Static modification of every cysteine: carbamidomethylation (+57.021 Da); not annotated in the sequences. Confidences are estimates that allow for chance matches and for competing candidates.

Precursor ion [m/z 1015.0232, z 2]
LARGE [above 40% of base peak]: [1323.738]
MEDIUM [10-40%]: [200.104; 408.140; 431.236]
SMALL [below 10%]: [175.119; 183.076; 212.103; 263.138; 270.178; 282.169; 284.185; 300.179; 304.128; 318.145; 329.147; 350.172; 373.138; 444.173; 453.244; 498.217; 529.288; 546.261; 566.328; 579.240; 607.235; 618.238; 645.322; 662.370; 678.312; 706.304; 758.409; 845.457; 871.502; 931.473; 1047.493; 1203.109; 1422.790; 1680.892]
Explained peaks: 175.119 = y1 +R | 431.236 = y4 +QGA | 546.261 = y5 +D | 645.322 = y6 +V | 758.409 = y7 +L | 871.502 = y8 +L | 1323.738 = y12 | 662.370 = y12²⁺ | 1422.790 = y13 +V | 200.104 = b2 +AQ | 329.147 = b3 +E | 444.173 = b4 +D | 607.235 = b5 +Y | 706.304 = b6 +V | 183.076 = b2-NH3 | 579.240 = a5 | 678.312 = a6 | 212.103 = int. PN | 263.138 = int. YV | 373.138 = int. QED | 408.140 = int. EDY | 453.244 = int. PNLQ | 566.328 = int. PNLQL
Proposed sequence: AQEDYVPNLQLLVDQGAR
Assignment confidence: 0.99
Modifications: none | Elemental formula: C88H141N25O30 | Precursor error: +2.1 ppm | Bonds covered: 11 of 17 | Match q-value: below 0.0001 | Source protein: Lipoprotein, BMP family (MXAN_5711, Q1D0H4) | Protein positions: 117-134 | Residues the ladder does not order: A1-Q2, P7-Q10, Q15-A17

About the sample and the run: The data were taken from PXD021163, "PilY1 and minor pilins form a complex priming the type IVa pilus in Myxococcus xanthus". organism=Myxococcus xanthus DK 1622. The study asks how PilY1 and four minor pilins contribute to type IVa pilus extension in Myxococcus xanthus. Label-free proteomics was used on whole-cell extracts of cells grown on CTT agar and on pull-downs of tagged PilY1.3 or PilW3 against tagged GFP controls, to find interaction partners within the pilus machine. Conditions of this sample: strain: DK1622 derivative. Proteins were subjected to digestion with trypsin. Tandem mass spectra were obtained on Q Exactive.